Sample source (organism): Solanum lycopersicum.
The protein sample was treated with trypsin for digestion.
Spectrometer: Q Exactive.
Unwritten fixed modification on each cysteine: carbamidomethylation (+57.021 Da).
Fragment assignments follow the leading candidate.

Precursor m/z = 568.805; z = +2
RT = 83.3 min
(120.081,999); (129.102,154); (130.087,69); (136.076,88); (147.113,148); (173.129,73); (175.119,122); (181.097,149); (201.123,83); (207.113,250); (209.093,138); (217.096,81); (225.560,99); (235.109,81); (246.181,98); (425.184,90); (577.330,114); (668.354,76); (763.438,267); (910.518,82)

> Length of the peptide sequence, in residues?
Its length is 10 residues.

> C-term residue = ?
Lysine, written K.

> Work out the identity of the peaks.
y1 +K at 147.113, y2 +V at 246.181, y7 at 763.438, y1-H2O at 129.102, y1-NH3 at 130.087, b2-H2O at 209.093, int(SL-CO) at 173.129, int(SL) at 201.123, int(FS-CO) at 207.113, int(FS-H2O) at 217.096, int(FS) at 235.109, immonium F at 120.081

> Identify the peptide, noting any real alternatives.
{"EPFSVMSLVK": 0.99}

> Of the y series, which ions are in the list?
y1, y2 and y7.

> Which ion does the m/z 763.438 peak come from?
mz=763.438; ion=y7; description=the last 7 residues (SVMSLVK), charge 1+

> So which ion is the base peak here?
m/z 120.081: immonium F, the immonium ion of phenylalanine.